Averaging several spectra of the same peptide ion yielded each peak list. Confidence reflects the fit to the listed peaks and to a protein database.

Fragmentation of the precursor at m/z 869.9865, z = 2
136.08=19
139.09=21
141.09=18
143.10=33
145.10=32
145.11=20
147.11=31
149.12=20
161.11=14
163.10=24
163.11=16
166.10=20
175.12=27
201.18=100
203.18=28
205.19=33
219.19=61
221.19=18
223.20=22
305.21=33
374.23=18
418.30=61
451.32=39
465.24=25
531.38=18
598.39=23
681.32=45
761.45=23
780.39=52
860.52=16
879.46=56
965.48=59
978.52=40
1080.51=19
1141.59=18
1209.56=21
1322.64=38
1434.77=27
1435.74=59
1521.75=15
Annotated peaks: 451.32: y1, 598.39: y2, 761.45: y3, 860.52: y4, 465.24: b1, 681.32: b3, 780.39: b4, 879.46: b5, 978.52: b6, 1141.59: b7, 136.08: imm Y, 305.21: cleaved tag
Interpretation: (+304.21)-C(+57.02)SEVVVYFK(+304.21)
Confidence: very high, 99%
Mods: an iTRAQ 8-plex tag on the N-terminus, carbamidomethylation on C1 and an iTRAQ 8-plex tag on K9
Molecular formula: C66[13C]14H127N17[15N]2O21S
Cleavages seen: 7 of 8
From protein: Glucose-6-phosphate 1-dehydrogenase (zwf, P0AC53)
Protein positions: 345-353
Order not fixed by the main ion series: S2-E3

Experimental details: The sample was prepared from Escherichia coli. Fragmentation type: HCD.